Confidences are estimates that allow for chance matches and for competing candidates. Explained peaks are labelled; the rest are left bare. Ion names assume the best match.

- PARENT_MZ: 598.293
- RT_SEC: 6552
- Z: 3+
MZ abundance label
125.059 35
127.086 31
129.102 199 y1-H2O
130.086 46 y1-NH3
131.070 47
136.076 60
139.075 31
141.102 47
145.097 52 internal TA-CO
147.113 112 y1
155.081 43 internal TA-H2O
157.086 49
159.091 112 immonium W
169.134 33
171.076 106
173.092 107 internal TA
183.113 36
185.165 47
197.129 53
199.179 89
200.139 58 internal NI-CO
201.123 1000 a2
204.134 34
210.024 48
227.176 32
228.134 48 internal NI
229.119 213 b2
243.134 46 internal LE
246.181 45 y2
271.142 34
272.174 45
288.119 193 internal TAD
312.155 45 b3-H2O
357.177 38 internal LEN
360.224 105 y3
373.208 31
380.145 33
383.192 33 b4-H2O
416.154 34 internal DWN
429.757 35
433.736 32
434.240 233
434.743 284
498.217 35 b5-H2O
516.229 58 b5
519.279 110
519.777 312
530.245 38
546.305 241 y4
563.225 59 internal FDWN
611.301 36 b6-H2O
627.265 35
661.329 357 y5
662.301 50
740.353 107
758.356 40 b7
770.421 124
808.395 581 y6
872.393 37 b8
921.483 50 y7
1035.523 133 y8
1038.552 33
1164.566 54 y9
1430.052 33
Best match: DITADLENIFDWNVK (confident)
Mods: none
Chemical formula: C81H121N19O27
Calculated monoisotopic mass: 1791.8679 Da
Cleavages seen: 11 of 14
Taxon: Homo sapiens

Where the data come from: Source species: Homo sapiens. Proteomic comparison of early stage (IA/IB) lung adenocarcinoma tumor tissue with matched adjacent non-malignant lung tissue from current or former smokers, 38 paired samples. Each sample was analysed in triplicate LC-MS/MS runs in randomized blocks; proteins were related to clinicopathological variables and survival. Conditions of this sample: material: lung tissue; clinical group: lung adenocarcinoma tumor; method: nanoLC-MS/MS, Q Exactive Plus, data-dependent, label-free. The data were collected using HCD fragmentation.